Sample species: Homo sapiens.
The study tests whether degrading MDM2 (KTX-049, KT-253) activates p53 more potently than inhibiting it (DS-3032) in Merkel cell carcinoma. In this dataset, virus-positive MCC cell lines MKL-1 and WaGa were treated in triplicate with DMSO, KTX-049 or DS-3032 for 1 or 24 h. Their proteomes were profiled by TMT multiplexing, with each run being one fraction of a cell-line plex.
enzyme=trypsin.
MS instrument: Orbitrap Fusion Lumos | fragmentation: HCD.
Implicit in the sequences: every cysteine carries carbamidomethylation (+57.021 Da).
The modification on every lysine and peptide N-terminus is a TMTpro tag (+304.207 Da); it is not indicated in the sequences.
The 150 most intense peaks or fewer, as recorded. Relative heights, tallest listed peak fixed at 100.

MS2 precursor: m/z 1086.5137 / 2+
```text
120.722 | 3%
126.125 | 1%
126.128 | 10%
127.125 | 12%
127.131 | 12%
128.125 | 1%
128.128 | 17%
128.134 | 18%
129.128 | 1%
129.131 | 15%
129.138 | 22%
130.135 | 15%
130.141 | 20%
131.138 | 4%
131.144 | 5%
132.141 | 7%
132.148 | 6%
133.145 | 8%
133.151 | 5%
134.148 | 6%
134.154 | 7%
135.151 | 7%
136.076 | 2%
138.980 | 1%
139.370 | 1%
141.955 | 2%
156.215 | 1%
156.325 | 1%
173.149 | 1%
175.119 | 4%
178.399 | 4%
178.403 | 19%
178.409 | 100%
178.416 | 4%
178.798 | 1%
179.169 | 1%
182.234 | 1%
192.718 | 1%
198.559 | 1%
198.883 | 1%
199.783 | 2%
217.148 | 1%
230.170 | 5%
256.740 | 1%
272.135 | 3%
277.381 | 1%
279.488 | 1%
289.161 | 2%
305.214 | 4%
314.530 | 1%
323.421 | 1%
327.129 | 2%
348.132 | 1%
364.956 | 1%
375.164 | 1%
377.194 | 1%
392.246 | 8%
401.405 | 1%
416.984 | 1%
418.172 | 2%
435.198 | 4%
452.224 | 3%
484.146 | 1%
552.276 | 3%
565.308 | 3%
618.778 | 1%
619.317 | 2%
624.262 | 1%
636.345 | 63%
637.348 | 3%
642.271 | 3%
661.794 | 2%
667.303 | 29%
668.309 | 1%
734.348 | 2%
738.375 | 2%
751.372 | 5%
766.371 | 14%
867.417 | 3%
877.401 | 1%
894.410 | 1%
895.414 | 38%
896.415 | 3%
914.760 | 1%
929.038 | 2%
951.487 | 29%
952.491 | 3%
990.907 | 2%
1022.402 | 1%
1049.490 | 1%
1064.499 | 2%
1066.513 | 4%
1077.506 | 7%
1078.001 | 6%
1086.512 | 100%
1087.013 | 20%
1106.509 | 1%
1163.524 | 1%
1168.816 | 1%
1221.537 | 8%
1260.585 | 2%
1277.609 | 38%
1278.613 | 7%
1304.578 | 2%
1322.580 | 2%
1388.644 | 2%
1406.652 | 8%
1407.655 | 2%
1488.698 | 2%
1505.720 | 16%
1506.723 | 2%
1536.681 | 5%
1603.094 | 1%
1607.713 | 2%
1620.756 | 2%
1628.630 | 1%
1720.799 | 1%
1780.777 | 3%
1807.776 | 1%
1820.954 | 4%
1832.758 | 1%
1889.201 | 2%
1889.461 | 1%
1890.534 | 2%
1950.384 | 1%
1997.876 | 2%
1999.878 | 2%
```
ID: SCDVEPNDTVDALYNR, probability 99%
Modified residues: only the fixed ones
Precursor error: +0.1 ppm
Share of listed intensity explained: 78%
Bond coverage: 14 of 15
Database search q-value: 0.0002
Protein: Mitochondrial 10-formyltetrahydrofolate dehydrogenase (ALDH1L2, Q3SY69)
Protein positions: 173-188
Protein's organism: Homo sapiens
Residues the ladder does not order: P6-N7
Interpreted peaks:
m/z 126.125: reporter
m/z 126.128: reporter
m/z 127.125: reporter
m/z 127.131: reporter
m/z 128.125: reporter
m/z 128.128: reporter
m/z 128.134: reporter
m/z 129.128: reporter
m/z 129.131: reporter
m/z 129.138: reporter
m/z 130.135: reporter
m/z 130.141: reporter
m/z 131.138: reporter
m/z 131.144: reporter
m/z 132.141: reporter
m/z 132.148: reporter
m/z 133.145: reporter
m/z 133.151: reporter
m/z 134.148: reporter
m/z 134.154: reporter
m/z 135.151: reporter
m/z 136.076: imm Y
m/z 175.119: y1
m/z 272.135: y2-NH3
m/z 289.161: y2
m/z 305.214: whole tag
m/z 327.129: internal-PND
m/z 392.246: b1
m/z 435.198: y3-NH3
m/z 452.224: y3
m/z 552.276: b2
m/z 565.308: y4
m/z 619.317: y5-NH3
m/z 636.345: y5
m/z 637.348: y5 isotope
m/z 642.271: internal-PNDTVD
m/z 667.303: b3
m/z 668.309: b3 isotope
m/z 734.348: y6-NH3
m/z 738.375: a4
m/z 751.372: y6
m/z 766.371: b4
m/z 867.417: a5
m/z 877.401: b5-H2O
m/z 895.414: b5
m/z 896.415: b5 isotope
m/z 951.487: y8
m/z 952.491: y8 isotope
m/z 1049.490: y9-NH3
m/z 1066.513: y9
m/z 1077.506: precursor-H2O++
m/z 1078.001: precursor-H2O++ isotope
m/z 1086.512: precursor++
m/z 1087.013: precursor++ isotope
m/z 1106.509: b7
m/z 1163.524: y10-NH3
m/z 1221.537: b8
m/z 1260.585: y11-NH3
m/z 1277.609: y11
m/z 1278.613: y11 isotope
m/z 1304.578: b9-H2O
m/z 1322.580: b9
m/z 1388.644: y12-H2O
m/z 1406.652: y12
m/z 1407.655: y12 isotope
m/z 1488.698: y13-NH3
m/z 1505.720: y13
m/z 1506.723: y13 isotope
m/z 1536.681: b11
m/z 1607.713: b12
m/z 1620.756: y14
m/z 1720.799: b13
m/z 1780.777: y15